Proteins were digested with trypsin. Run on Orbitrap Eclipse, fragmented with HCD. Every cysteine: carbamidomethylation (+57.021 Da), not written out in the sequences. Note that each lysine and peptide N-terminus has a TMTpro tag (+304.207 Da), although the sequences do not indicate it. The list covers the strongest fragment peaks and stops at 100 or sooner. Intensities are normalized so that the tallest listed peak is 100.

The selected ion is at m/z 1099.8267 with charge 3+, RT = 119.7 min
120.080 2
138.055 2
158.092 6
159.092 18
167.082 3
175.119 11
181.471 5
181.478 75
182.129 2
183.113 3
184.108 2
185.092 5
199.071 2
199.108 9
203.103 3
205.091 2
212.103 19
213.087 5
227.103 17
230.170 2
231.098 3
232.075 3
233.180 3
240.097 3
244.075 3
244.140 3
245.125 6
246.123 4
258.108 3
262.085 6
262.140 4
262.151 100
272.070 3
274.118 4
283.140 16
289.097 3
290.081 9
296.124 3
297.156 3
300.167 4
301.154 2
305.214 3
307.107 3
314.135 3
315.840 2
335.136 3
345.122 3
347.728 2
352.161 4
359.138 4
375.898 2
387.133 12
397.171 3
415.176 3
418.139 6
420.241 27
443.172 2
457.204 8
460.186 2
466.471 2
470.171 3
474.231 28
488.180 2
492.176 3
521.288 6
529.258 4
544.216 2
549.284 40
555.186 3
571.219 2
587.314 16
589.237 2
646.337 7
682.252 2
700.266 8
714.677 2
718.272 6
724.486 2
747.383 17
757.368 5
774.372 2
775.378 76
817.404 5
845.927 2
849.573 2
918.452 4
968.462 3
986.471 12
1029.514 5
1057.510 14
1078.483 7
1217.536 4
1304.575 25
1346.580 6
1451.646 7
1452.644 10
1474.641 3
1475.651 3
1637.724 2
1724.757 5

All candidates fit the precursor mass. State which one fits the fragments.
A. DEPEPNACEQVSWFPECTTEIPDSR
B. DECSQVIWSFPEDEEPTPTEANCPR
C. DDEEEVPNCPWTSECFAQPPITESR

The answer is DEPEPNACEQVSWFPECTTEIPDSR, option A.

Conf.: very strong, 99%
Fragment assignments: 175.12 (y(1)); 262.15 (y(2)); 474.23 (y(4)); 587.31 (y(5)); 817.40 (y(7)); 918.45 (y(8)); 1078.48 (y(9)); 1304.58 (y(11)); 1451.65 (y(12)); 1637.72 (y(13)); 1724.76 (y(14)); 420.24 (b(1)); 549.28 (b(2)); 646.34 (b(3)); 775.38 (b(4)); 986.47 (b(6)); 1057.51 (b(7)); 1217.54 (b(8)); 1346.58 (b(9)); 1474.64 (b(10)); 158.09 (y(1)-NH3); 244.14 (y(2)-H2O); 245.13 (y(2)-NH3); 457.20 (y(4)-NH3); 757.37 (b(4)-H2O); 968.46 (b(6)-H2O); 521.29 (a(2)); 747.38 (a(4)); 1029.51 (a(7)); 184.11 (internal PN-CO); 185.09 (internal PD-CO); 199.11 (internal EP-CO); 203.10 (internal TT); 212.10 (internal PN); 213.09 (internal PD); 227.10 (internal EP); 231.10 (internal TE); 232.08 (internal AC); 240.10 (internal EQ-H2O); 244.08 (internal CT-H2O); 246.12 (internal SW-CO); 258.11 (internal EQ); 262.09 (internal CT); 272.07 (internal CE-H2O); 274.12 (internal SW); 283.14 (internal PNA); 290.08 (internal CE); 387.13 (internal PEC); 418.14 (internal CEQ); 443.17 (internal PNAC); 488.18 (internal PECT); 492.18 (internal ECTT); 700.27 (internal PNACEQ); 718.27 (internal PECTTE); 120.08 (F immonium); 159.09 (W immonium); 305.21 (whole tag); 1452.64 (y(12) isotope); 1475.65 (b(10) isotope)